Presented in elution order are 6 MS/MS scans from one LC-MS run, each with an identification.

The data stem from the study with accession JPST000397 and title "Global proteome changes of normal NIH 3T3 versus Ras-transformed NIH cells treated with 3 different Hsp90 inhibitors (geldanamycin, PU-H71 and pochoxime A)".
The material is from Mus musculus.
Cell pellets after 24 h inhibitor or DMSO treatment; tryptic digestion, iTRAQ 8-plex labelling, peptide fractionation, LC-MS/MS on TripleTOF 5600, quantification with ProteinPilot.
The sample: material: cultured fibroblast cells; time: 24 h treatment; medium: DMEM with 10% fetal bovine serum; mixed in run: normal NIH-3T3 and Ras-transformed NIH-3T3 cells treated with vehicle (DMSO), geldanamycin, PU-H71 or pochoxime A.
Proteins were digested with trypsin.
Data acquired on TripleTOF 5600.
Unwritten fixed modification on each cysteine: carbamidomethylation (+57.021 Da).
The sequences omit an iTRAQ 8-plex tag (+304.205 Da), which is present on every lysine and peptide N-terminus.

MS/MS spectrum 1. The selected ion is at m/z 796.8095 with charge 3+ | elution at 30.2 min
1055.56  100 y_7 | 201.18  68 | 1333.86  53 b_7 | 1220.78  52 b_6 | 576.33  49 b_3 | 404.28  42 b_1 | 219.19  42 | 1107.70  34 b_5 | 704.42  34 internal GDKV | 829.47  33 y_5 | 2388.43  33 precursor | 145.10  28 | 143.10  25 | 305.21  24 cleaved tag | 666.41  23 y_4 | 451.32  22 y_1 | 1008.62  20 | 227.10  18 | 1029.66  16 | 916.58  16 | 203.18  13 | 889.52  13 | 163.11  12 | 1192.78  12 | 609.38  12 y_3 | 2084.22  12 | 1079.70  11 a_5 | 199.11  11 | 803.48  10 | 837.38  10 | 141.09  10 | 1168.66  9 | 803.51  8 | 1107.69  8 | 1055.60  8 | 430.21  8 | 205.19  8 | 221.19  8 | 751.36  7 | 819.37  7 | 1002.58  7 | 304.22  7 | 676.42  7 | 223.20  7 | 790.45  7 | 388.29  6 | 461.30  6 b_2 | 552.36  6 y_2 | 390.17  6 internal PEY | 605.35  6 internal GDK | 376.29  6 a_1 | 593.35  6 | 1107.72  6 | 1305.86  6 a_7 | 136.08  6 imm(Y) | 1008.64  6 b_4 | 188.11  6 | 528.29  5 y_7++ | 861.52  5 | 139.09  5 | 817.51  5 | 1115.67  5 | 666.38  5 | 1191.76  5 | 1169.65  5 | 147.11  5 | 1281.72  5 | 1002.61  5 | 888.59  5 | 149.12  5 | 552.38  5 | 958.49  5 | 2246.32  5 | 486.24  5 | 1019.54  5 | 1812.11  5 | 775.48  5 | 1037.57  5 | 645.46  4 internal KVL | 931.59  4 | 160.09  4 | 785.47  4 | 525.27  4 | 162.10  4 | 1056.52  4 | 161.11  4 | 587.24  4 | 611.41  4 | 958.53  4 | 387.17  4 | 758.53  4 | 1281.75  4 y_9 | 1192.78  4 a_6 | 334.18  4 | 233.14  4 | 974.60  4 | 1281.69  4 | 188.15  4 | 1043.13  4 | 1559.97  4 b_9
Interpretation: VGDKVLLPEYGGTK - 0.99
PTMs: only the fixed ones; Precursor error: -5.3 ppm; Bond coverage: 12 of 13

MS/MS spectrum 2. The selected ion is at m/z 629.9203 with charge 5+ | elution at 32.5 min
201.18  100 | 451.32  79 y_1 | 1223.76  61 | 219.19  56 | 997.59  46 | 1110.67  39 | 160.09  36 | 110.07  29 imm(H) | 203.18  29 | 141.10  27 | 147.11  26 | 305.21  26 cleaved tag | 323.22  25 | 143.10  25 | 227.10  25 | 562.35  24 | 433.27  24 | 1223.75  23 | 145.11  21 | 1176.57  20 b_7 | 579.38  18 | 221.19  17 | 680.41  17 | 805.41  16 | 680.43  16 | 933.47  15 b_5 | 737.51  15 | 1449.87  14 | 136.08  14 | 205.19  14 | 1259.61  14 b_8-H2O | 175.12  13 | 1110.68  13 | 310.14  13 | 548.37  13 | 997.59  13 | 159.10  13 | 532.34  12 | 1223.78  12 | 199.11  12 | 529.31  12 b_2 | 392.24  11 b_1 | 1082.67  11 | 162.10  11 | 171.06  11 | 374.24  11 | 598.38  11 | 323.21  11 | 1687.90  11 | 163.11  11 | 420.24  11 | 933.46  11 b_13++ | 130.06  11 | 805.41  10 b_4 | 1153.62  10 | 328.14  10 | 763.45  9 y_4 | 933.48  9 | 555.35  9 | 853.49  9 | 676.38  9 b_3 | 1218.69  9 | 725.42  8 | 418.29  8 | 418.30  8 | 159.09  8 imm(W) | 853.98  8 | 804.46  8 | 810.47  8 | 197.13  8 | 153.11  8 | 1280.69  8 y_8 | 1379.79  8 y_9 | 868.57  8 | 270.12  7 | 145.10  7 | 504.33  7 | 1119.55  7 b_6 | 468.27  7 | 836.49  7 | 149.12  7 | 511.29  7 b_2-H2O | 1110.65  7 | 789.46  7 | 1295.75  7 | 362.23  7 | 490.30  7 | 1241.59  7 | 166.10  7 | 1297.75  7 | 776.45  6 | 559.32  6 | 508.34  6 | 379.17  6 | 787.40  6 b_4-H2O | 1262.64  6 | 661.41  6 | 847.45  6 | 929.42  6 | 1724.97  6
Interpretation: SHFEQWGTLTDCVVM(+15.99)RDPNTK - 0.99
PTMs: oxidation on M15; Precursor error: +2.2 ppm; Bond coverage: 11 of 20; Protein match: Heterogeneous nuclear ribonucleoprotein A1 (Hnrnpa1, P49312); Species: Mus musculus

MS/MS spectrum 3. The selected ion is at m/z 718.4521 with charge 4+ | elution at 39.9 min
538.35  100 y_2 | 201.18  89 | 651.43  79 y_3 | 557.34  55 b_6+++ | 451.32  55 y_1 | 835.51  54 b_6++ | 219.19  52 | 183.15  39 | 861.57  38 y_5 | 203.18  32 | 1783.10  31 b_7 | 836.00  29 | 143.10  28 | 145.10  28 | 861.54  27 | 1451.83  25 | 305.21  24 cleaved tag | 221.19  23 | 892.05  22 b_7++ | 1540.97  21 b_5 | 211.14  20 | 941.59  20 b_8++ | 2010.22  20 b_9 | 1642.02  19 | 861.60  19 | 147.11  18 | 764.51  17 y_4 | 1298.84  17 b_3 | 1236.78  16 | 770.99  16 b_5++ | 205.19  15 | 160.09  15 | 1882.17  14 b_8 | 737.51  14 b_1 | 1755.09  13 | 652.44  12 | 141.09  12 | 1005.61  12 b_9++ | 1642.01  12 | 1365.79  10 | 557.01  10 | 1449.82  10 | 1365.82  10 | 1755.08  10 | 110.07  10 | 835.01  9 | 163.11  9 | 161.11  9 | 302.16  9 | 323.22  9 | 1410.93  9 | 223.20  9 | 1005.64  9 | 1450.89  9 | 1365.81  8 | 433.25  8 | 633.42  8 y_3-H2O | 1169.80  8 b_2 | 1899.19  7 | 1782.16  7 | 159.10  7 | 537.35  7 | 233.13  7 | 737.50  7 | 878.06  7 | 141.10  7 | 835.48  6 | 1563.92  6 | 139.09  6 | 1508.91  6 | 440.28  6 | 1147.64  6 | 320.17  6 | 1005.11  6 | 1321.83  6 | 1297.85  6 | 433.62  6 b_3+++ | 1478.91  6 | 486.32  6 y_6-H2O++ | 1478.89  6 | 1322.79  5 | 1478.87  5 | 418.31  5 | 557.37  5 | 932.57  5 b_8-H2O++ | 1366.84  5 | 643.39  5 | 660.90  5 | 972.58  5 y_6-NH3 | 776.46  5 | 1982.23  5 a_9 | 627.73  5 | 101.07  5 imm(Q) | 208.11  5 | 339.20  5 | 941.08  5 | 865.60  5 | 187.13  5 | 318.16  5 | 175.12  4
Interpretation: KKELEEIVQPIISK - 0.99
PTMs: only the fixed ones; Precursor error: -4.7 ppm; Bond coverage: 12 of 13; Protein match: Endoplasmic reticulum chaperone BiP (Hspa5, P20029); Species: Mus musculus

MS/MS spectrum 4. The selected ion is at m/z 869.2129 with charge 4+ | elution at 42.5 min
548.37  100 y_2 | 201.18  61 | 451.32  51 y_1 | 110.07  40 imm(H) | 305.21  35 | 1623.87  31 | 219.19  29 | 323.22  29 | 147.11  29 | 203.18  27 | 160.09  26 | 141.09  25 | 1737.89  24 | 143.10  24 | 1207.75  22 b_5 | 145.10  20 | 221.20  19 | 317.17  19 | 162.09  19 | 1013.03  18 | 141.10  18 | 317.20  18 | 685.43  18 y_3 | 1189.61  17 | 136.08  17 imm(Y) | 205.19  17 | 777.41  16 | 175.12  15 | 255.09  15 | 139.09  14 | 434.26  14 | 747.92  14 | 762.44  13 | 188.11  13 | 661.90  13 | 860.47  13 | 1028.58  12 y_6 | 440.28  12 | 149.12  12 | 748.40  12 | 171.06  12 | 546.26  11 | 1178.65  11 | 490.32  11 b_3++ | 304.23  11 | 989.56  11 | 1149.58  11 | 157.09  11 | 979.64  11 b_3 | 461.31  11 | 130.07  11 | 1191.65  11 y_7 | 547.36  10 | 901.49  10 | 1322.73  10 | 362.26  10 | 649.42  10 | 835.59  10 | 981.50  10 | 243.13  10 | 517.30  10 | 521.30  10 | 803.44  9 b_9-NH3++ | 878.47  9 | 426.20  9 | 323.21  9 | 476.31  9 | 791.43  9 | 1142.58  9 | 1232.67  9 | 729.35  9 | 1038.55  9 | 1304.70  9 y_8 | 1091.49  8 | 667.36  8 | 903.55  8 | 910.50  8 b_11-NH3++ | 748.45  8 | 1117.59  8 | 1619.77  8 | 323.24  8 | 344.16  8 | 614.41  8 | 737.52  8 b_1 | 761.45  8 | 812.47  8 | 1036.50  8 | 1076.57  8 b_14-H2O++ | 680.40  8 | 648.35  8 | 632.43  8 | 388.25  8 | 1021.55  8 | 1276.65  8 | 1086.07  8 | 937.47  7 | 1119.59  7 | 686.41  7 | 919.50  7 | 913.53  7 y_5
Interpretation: KIEIDNGDELTADFLYDEVHPK - 0.90
PTMs: only the fixed ones; Precursor error: -7.7 ppm; Bond coverage: 10 of 21; Protein match: Twinfilin-1 (Twf1, Q91YR1); Species: Mus musculus

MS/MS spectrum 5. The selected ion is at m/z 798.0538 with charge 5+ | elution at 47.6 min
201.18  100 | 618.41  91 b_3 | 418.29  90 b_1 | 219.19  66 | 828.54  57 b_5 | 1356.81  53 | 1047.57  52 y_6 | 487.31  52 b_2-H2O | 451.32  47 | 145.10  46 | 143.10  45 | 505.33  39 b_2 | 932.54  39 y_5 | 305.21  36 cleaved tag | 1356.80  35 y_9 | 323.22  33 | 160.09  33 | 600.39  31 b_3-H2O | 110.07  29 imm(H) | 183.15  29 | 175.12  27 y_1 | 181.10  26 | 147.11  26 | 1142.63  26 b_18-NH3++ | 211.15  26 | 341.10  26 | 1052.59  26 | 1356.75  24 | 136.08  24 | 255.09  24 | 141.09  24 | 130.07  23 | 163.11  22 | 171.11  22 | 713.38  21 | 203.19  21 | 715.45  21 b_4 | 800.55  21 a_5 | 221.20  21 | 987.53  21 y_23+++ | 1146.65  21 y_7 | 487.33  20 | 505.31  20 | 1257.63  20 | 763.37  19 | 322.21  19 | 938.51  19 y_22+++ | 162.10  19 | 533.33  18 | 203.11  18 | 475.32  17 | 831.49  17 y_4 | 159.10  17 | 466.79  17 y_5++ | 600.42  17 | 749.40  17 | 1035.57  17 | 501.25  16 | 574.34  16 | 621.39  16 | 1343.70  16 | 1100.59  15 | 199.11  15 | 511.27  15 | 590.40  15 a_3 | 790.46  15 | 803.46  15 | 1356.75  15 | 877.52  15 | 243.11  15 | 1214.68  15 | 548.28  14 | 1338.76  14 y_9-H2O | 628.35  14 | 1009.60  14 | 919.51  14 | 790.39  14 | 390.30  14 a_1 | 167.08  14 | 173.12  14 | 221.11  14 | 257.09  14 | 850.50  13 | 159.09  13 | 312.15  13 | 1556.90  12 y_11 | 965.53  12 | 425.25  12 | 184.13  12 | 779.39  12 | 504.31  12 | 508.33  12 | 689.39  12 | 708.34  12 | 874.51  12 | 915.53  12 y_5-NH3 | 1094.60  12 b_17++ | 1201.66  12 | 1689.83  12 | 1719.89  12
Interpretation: ISLPLPTFSSLNLRETNLESLPLVDTHSKR - 0.99
PTMs: only the fixed ones; Precursor error: -3.4 ppm; Bond coverage: 15 of 29; Protein match: Vimentin (Vim, P20152); Species: Mus musculus

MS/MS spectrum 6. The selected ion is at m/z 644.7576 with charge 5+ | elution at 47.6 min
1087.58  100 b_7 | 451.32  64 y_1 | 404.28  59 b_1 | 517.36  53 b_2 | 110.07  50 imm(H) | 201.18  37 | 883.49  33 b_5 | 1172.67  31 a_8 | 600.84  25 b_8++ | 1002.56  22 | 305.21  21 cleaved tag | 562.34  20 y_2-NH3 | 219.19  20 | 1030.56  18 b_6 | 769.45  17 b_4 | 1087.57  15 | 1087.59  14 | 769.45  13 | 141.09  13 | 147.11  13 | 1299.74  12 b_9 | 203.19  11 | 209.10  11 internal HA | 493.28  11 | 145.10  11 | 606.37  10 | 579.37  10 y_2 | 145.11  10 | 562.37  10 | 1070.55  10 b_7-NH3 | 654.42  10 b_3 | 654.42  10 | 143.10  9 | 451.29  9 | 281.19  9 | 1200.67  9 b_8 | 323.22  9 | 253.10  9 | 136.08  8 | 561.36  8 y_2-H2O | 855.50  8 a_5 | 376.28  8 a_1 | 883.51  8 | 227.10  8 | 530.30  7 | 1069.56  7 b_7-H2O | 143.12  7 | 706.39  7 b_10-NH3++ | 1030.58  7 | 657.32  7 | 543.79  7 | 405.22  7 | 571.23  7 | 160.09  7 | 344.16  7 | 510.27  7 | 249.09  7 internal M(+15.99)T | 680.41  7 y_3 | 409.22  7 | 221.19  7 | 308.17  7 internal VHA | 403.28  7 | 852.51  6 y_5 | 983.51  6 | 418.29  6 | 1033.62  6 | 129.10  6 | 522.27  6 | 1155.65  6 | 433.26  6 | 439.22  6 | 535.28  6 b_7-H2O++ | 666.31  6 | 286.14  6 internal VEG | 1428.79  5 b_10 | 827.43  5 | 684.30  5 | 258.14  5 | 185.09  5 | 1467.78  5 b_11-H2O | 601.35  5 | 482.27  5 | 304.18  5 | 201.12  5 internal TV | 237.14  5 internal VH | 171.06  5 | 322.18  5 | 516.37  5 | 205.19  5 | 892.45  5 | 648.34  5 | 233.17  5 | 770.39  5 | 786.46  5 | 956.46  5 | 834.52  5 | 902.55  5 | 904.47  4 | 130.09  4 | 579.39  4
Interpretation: VIHDNFGIVEGLM(+15.99)TTVHAITATQK - 0.98
PTMs: oxidation on M13; Precursor error: -2.1 ppm; Bond coverage: 14 of 23